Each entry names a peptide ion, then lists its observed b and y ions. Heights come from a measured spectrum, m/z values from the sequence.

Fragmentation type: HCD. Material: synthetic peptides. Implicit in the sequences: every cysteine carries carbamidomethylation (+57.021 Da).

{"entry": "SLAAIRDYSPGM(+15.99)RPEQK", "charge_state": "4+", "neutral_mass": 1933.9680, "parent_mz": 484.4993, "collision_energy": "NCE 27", "peak_mz": [147.113,201.123,272.160,275.171,320.164,343.198,431.216,479.742,493.905,501.267,523.258,531.600,555.279,578.958,604.790,616.653,657.368,662.304,717.862,796.896,804.403,832.415,861.425,890.473,958.477], "intensity": [0.02,0.10,0.01,0.02,0.01,0.01,0.01,0.03,0.01,0.01,0.01,0.03,0.12,1.00,0.01,0.04,0.01,0.01,0.01,0.01,0.01,0.01,0.01,0.01,0.01], "ion": ["y1","b2","b3","y2","y8(3+)","b4","y7(2+)","y8(2+)","y12(3+)","y4","y9(2+)","y13(3+)","y14(3+)","y15(3+)","y10(2+)","y16(3+)","y5","y11(2+)","b13(2+)","y13(2+)","y6","y14(2+)","y7","b8","y8"]}

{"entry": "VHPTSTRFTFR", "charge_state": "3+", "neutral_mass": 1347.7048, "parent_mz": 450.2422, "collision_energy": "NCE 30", "peak_mz": [175.119,237.135,322.187,423.235,457.746,508.270,556.796,570.303,625.325], "intensity": [0.06,0.19,0.02,0.01,0.01,0.03,1.00,0.01,0.02], "ion": ["y1","b2","y2","y3","y7(2+)","y8(2+)","y9(2+)","y4","y10(2+)"]}

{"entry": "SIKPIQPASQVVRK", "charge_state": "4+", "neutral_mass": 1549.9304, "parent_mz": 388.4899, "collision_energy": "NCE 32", "peak_mz": [147.113,201.123,303.214,358.724,394.243,402.282,426.271,442.769,501.351,539.355,575.335,629.409,716.441,787.478,884.531], "intensity": [1.00,0.30,0.14,0.15,0.15,0.28,0.11,0.63,0.41,0.21,0.05,0.19,0.99,0.67,0.09], "ion": ["y1","b2","y2","y6(2+)","y7(2+)","y3","b4","y8(2+)","y4","b5","b11(2+)","y5","y6","y7","y8"]}